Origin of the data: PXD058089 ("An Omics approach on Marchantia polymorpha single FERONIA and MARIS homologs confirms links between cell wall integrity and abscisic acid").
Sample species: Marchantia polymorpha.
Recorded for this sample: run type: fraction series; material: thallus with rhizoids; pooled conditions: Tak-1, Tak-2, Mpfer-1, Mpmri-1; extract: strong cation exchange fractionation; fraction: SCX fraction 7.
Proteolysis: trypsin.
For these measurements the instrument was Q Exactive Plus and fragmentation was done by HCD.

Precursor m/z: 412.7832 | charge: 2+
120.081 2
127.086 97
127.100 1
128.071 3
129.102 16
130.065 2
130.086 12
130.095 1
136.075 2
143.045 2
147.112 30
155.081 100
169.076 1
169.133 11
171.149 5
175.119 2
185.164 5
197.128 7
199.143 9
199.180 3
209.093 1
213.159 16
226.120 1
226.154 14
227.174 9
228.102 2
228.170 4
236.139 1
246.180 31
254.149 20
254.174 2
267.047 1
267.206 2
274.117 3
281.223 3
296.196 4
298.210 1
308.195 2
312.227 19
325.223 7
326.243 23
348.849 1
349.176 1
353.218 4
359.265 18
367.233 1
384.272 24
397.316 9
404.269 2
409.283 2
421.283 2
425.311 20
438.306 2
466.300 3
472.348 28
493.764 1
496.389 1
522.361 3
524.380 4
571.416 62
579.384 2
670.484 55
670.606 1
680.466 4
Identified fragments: 155.081: b_2, 127.086: a_2, 571.416: y_5, 670.484: y_6, 246.180: y_2, 147.112: y_1, 472.348: y_4, 384.272: y_7 2+, 326.243: int VLL, 254.149: b_3, 425.311: int VVLL, 312.227: int VVL, 359.265: y_3, 213.159: int VL, 129.102: y_1-H2O, 226.154: a_3, 130.086: y_1-NH3, 169.133: int PV-CO, 227.174: int LL, 199.143: int VV, 197.128: int PV, 325.223: a_4, 185.164: int VL-CO, 171.149: int VV-CO, 228.170: y_2-H2O, 353.218: b_4, 296.196: int PVV, 466.300: b_5, 522.361: int PVVLL, 199.180: int LL-CO, 438.306: a_5, 404.269: precursor-NH3 2+, 579.384: b_6, 236.139: b_3-H2O
Top hit: GPVVLLVK
Estimated probability: 99%
Monoisotopic mass: 823.5531 Da
Explained intensity: 92%
Cleavages seen: 7 of 7
Observed mass: 823.552 Da
Order not shown by the fragments: none